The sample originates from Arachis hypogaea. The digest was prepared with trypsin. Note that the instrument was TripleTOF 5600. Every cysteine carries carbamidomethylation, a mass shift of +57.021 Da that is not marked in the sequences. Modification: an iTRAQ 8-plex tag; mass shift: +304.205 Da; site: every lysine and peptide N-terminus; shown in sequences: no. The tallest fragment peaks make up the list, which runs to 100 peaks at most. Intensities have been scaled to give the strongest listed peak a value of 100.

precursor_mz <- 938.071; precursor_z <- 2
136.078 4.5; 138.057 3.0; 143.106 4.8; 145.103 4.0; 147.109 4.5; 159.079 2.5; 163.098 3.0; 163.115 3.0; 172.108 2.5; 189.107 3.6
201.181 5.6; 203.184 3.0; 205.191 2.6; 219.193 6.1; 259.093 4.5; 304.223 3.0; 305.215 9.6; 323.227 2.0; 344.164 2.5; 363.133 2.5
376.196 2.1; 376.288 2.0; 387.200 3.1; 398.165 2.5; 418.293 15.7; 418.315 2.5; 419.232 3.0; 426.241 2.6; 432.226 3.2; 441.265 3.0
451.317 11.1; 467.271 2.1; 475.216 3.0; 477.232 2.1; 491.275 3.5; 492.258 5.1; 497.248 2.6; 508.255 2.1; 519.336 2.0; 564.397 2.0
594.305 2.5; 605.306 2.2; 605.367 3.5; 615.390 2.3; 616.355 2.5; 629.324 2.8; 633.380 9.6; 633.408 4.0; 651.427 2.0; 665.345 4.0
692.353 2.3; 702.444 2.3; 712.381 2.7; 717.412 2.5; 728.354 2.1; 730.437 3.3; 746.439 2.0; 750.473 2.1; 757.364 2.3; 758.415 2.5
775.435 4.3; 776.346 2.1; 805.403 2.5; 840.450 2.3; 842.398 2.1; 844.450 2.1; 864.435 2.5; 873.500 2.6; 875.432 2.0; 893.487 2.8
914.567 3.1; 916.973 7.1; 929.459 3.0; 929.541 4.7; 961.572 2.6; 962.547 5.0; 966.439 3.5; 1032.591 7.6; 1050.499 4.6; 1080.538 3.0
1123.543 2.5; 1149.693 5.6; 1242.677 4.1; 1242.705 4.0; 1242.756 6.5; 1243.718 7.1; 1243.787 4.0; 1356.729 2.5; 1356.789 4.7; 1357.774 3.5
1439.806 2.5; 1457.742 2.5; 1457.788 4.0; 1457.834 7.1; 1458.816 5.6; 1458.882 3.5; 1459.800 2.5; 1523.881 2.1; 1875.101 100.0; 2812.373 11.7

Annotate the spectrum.
y4 = 492.258 | y7 = 775.435 | y10 = 1032.591 | y12 = 1242.705 | y13 = 1356.789 | y14 = 1457.834 | b1 = 418.293 | b2 = 519.336 | b3 = 633.380 | b4 = 730.437 | b6 = 914.567 | y7-NH3 = 758.415 | y14-H2O = 1439.806 | b3-NH3 = 616.355 | a4 = 702.444 | precursor-NH3++ = 929.541 | precursor = 1875.101 | Imm-Y = 136.078

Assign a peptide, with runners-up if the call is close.
ITNPIASVAVIGPYR
Reliability: 99%

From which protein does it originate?
GB1/RHD3-type G domain-containing protein (Ahy_B06g079927, A0A444YGJ7), residues 54 to 68 (not unique: other genes encoding it, 3).

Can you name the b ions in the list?
b1, b2, b3, b4 and b6.

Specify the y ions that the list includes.
y4, y7, y10, y12, y13 and y14.